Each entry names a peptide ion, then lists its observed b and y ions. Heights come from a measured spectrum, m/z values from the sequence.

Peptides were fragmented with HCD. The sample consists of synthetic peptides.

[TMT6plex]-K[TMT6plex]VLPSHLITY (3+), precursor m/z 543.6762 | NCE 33
#1 m/z:560.866 | abundance:100 | label:b6++
#2 m/z:492.336 | abundance:49 | label:b5++
#3 m/z:617.408 | abundance:24 | label:b7++
#4 m/z:283.129 | abundance:14 | label:y2
#5 m/z:400.294 | abundance:10 | label:b3++
#6 m/z:182.081 | abundance:5 | label:y1
#7 m/z:673.950 | abundance:3 | label:b8++
#8 m/z:343.752 | abundance:2 | label:b2++
#9 m/z:448.820 | abundance:2 | label:b4++
#10 m/z:799.581 | abundance:2 | label:b3
#11 m/z:983.665 | abundance:2 | label:b5

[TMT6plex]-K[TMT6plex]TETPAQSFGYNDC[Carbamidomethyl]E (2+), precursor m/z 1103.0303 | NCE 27
#1 m/z:949.488 | abundance:100 | label:b13++
#2 m/z:918.566 | abundance:54 | label:b4
#3 m/z:753.422 | abundance:52 | label:b10++
#4 m/z:834.953 | abundance:48 | label:b11++
#5 m/z:891.975 | abundance:47 | label:b12++
#6 m/z:1214.714 | abundance:35 | label:b7
#7 m/z:817.518 | abundance:26 | label:b3
#8 m/z:1029.504 | abundance:26 | label:b14++
#9 m/z:724.911 | abundance:25 | label:b9++
#10 m/z:308.091 | abundance:21 | label:y2
#11 m/z:607.861 | abundance:21 | label:b7++
#12 m/z:651.377 | abundance:21 | label:b8++
#13 m/z:1287.495 | abundance:19 | label:y11
#14 m/z:1448.815 | abundance:19 | label:b9
#15 m/z:537.161 | abundance:18 | label:y4
#16 m/z:1086.656 | abundance:18 | label:b6
#17 m/z:757.246 | abundance:17 | label:y6
#18 m/z:587.428 | abundance:16 | label:b1
#19 m/z:1301.747 | abundance:16 | label:b8
#20 m/z:904.314 | abundance:15 | label:y7
#21 m/z:991.346 | abundance:15 | label:y8
#22 m/z:423.118 | abundance:9 | label:y3
#23 m/z:1505.836 | abundance:8 | label:b10
#24 m/z:700.224 | abundance:7 | label:y5
#25 m/z:688.476 | abundance:6 | label:b2
#26 m/z:1119.405 | abundance:6 | label:y9
#27 m/z:1668.900 | abundance:5 | label:b11
#28 m/z:1388.542 | abundance:4 | label:y12
#29 m/z:1782.943 | abundance:3 | label:b12

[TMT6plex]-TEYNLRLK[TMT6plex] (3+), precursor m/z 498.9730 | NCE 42
#1 m/z:376.276 | abundance:100 | label:y1
#2 m/z:460.260 | abundance:100 | label:b2
#3 m/z:489.360 | abundance:94 | label:y2
#4 m/z:737.367 | abundance:58 | label:b4
#5 m/z:623.324 | abundance:46 | label:b3
#6 m/z:518.329 | abundance:27 | label:y6++
#7 m/z:331.218 | abundance:20 | label:b1
#8 m/z:503.780 | abundance:19 | label:b6++
#9 m/z:582.851 | abundance:13 | label:y7++
#10 m/z:850.451 | abundance:13 | label:b5
#11 m/z:379.776 | abundance:7 | label:y4++
#12 m/z:323.234 | abundance:4 | label:y3++
#13 m/z:436.798 | abundance:4 | label:y5++
#14 m/z:560.322 | abundance:3 | label:b7++
#15 m/z:645.461 | abundance:2 | label:y3

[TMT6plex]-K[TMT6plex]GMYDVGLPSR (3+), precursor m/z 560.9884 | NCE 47
#1 m/z:527.294 | abundance:100 | label:b5++
#2 m/z:175.119 | abundance:74 | label:y1
#3 m/z:628.378 | abundance:46 | label:y6
#4 m/z:359.204 | abundance:21 | label:y3
#5 m/z:388.249 | abundance:15 | label:b3++
#6 m/z:529.309 | abundance:15 | label:y5
#7 m/z:322.728 | abundance:12 | label:b2++
#8 m/z:605.339 | abundance:12 | label:b7++
#9 m/z:294.218 | abundance:10 | label:b1++
#10 m/z:1053.580 | abundance:8 | label:b5
#11 m/z:469.780 | abundance:6 | label:b4++
#12 m/z:472.288 | abundance:5 | label:y4
#13 m/z:576.828 | abundance:5 | label:b6++
#14 m/z:587.428 | abundance:5 | label:b1
#15 m/z:743.405 | abundance:5 | label:y7
#16 m/z:1094.530 | abundance:5 | label:y10
#17 m/z:262.151 | abundance:4 | label:y2
#18 m/z:644.450 | abundance:2 | label:b2
#19 m/z:775.490 | abundance:2 | label:b3
#20 m/z:906.468 | abundance:2 | label:y8

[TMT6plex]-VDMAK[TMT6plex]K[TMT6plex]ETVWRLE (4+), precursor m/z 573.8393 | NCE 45
#1 m/z:444.266 | abundance:100 | label:b2
#2 m/z:530.988 | abundance:48 | label:b8+++
#3 m/z:564.011 | abundance:35 | label:b9+++
#4 m/z:626.037 | abundance:34 | label:b10+++
#5 m/z:329.239 | abundance:32 | label:b1
#6 m/z:617.031 | abundance:30 | label:y11+++
#7 m/z:803.441 | abundance:29 | label:y6
#8 m/z:497.305 | abundance:25 | label:b7+++
#9 m/z:148.060 | abundance:22 | label:y1
#10 m/z:575.306 | abundance:21 | label:b3
#11 m/z:502.304 | abundance:19 | label:b5++
#12 m/z:603.325 | abundance:18 | label:y4
#13 m/z:702.393 | abundance:15 | label:y5
#14 m/z:982.556 | abundance:15 | label:y12++
#15 m/z:261.145 | abundance:13 | label:y2
#16 m/z:417.246 | abundance:13 | label:y3
#17 m/z:932.484 | abundance:13 | label:y7
#18 m/z:645.374 | abundance:12 | label:y8++
#19 m/z:646.343 | abundance:12 | label:b4
#20 m/z:845.512 | abundance:11 | label:b9++
#21 m/z:745.454 | abundance:10 | label:b7++
#22 m/z:454.291 | abundance:8 | label:b6+++
#23 m/z:655.373 | abundance:6 | label:y12+++

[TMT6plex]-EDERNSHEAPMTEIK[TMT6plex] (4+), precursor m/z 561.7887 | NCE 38
#1 m/z:376.276 | abundance:100 | label:y1
#2 m/z:649.302 | abundance:94 | label:b9++
#3 m/z:489.360 | abundance:62 | label:y2
#4 m/z:613.784 | abundance:62 | label:b8++
#5 m/z:474.240 | abundance:33 | label:b2
#6 m/z:549.262 | abundance:29 | label:b7++
#7 m/z:618.402 | abundance:26 | label:y3
#8 m/z:719.450 | abundance:26 | label:y4
#9 m/z:433.204 | abundance:25 | label:b9+++
#10 m/z:409.525 | abundance:23 | label:b8+++
#11 m/z:763.349 | abundance:12 | label:b11++
#12 m/z:465.555 | abundance:11 | label:b10+++
#13 m/z:697.829 | abundance:10 | label:b10++
#14 m/z:366.511 | abundance:8 | label:b7+++
#15 m/z:850.491 | abundance:7 | label:y5
#16 m/z:878.394 | abundance:6 | label:b13++
#17 m/z:480.733 | abundance:4 | label:b6++
#18 m/z:813.873 | abundance:4 | label:b12++
#19 m/z:359.213 | abundance:3 | label:b1
#20 m/z:245.184 | abundance:2 | label:y2++
#21 m/z:380.195 | abundance:2 | label:b4++
#22 m/z:603.282 | abundance:2 | label:b3

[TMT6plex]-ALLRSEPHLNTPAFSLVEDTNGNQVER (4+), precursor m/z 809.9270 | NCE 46
#1 m/z:567.335 | abundance:100 | label:b8++
#2 m/z:680.899 | abundance:73 | label:b10++
#3 m/z:623.877 | abundance:30 | label:b9++
#4 m/z:917.444 | abundance:29 | label:y8
#5 m/z:175.119 | abundance:27 | label:y1
#6 m/z:731.422 | abundance:27 | label:b11++
#7 m/z:702.353 | abundance:22 | label:y6
#8 m/z:454.268 | abundance:21 | label:b10+++
#9 m/z:450.279 | abundance:19 | label:b6++
#10 m/z:815.467 | abundance:19 | label:b13++
#11 m/z:1161.513 | abundance:19 | label:y10
#12 m/z:816.396 | abundance:17 | label:y7
#13 m/z:899.551 | abundance:17 | label:b6
#14 m/z:1032.470 | abundance:17 | label:y9
#15 m/z:498.806 | abundance:14 | label:b7++
#16 m/z:378.559 | abundance:10 | label:b8+++
#17 m/z:1133.663 | abundance:10 | label:b8
#18 m/z:304.162 | abundance:9 | label:y2
#19 m/z:414.291 | abundance:9 | label:b2
#20 m/z:1260.582 | abundance:9 | label:y11
#21 m/z:301.207 | abundance:8 | label:b1
#22 m/z:779.949 | abundance:7 | label:b12++
#23 m/z:487.951 | abundance:6 | label:b11+++
#24 m/z:645.331 | abundance:6 | label:y5
#25 m/z:416.254 | abundance:5 | label:b9+++
#26 m/z:527.375 | abundance:5 | label:b3
#27 m/z:996.604 | abundance:5 | label:b7
#28 m/z:403.230 | abundance:4 | label:y3
#29 m/z:1246.747 | abundance:4 | label:b9
#30 m/z:520.302 | abundance:3 | label:b12+++
#31 m/z:531.289 | abundance:3 | label:y4
#32 m/z:543.981 | abundance:3 | label:b13+++
#33 m/z:932.518 | abundance:3 | label:b15++
#34 m/z:1360.790 | abundance:3 | label:b10

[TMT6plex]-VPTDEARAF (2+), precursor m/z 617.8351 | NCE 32
#1 m/z:329.239 | abundance:100 | label:b1
#2 m/z:906.432 | abundance:69 | label:y8
#3 m/z:593.304 | abundance:34 | label:y5
#4 m/z:642.366 | abundance:33 | label:b4
#5 m/z:464.262 | abundance:32 | label:y4
#6 m/z:499.777 | abundance:22 | label:b7++
#7 m/z:771.409 | abundance:20 | label:b5
#8 m/z:535.296 | abundance:7 | label:b8++
#9 m/z:237.123 | abundance:5 | label:y2
#10 m/z:166.086 | abundance:4 | label:y1
#11 m/z:453.719 | abundance:4 | label:y8++
#12 m/z:842.446 | abundance:3 | label:b6
#13 m/z:527.339 | abundance:2 | label:b3
#14 m/z:708.331 | abundance:2 | label:y6
#15 m/z:809.379 | abundance:2 | label:y7
#16 m/z:393.224 | abundance:1 | label:y3

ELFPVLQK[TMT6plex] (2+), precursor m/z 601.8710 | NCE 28
#1 m/z:407.273 | abundance:100 | label:y5++
#2 m/z:813.540 | abundance:38 | label:y5
#3 m/z:480.808 | abundance:36 | label:y6++
#4 m/z:617.418 | abundance:28 | label:y3
#5 m/z:504.334 | abundance:25 | label:y2
#6 m/z:243.134 | abundance:22 | label:b2
#7 m/z:376.276 | abundance:14 | label:y1
#8 m/z:390.202 | abundance:5 | label:b3
#9 m/z:716.487 | abundance:5 | label:y4
#10 m/z:699.408 | abundance:2 | label:b6
#11 m/z:960.608 | abundance:2 | label:y6
#12 m/z:586.324 | abundance:1 | label:b5

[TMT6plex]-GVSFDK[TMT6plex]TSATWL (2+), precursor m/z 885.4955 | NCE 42
#1 m/z:735.387 | abundance:100 | label:b5
#2 m/z:287.192 | abundance:74 | label:b1
#3 m/z:386.260 | abundance:56 | label:b2
#4 m/z:473.292 | abundance:42 | label:b3
#5 m/z:640.866 | abundance:42 | label:b8++
#6 m/z:676.385 | abundance:26 | label:b9++
#7 m/z:597.350 | abundance:17 | label:b7++
#8 m/z:620.361 | abundance:17 | label:b4
#9 m/z:546.826 | abundance:16 | label:b6++
#10 m/z:726.909 | abundance:11 | label:b10++
#11 m/z:1035.604 | abundance:9 | label:y7
#12 m/z:318.181 | abundance:7 | label:y2
#13 m/z:1150.631 | abundance:3 | label:y8
#14 m/z:1297.699 | abundance:3 | label:y9
#15 m/z:132.102 | abundance:2 | label:y1
#16 m/z:819.948 | abundance:2 | label:b11++
#17 m/z:1092.645 | abundance:2 | label:b6
#18 m/z:1384.731 | abundance:2 | label:y10
#19 m/z:419.229 | abundance:1 | label:y3

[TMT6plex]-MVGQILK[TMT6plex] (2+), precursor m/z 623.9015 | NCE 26
#1 m/z:787.524 | abundance:100 | label:y5
#2 m/z:460.279 | abundance:87 | label:b2
#3 m/z:361.211 | abundance:86 | label:b1
#4 m/z:376.276 | abundance:77 | label:y1
#5 m/z:886.592 | abundance:77 | label:y6
#6 m/z:489.360 | abundance:58 | label:y2
#7 m/z:871.527 | abundance:51 | label:b6
#8 m/z:758.443 | abundance:50 | label:b5
#9 m/z:645.359 | abundance:41 | label:b4
#10 m/z:602.444 | abundance:30 | label:y3
#11 m/z:517.301 | abundance:20 | label:b3
#12 m/z:730.502 | abundance:19 | label:y4

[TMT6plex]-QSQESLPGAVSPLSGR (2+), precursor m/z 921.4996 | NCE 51
#1 m/z:358.229 | abundance:100 | label:b1
#2 m/z:702.362 | abundance:66 | label:b4
#3 m/z:175.119 | abundance:59 | label:y1
#4 m/z:445.261 | abundance:54 | label:b2
#5 m/z:573.319 | abundance:49 | label:b3
#6 m/z:789.394 | abundance:47 | label:b5
#7 m/z:529.309 | abundance:20 | label:y5
#8 m/z:232.140 | abundance:16 | label:y2
#9 m/z:319.172 | abundance:16 | label:y3
#10 m/z:902.478 | abundance:13 | label:b6
#11 m/z:616.341 | abundance:8 | label:y6
#12 m/z:940.521 | abundance:8 | label:y10
#13 m/z:432.257 | abundance:4 | label:y4
#14 m/z:715.410 | abundance:2 | label:y7
#15 m/z:786.447 | abundance:2 | label:y8
#16 m/z:843.468 | abundance:2 | label:y9
#17 m/z:1056.552 | abundance:2 | label:b8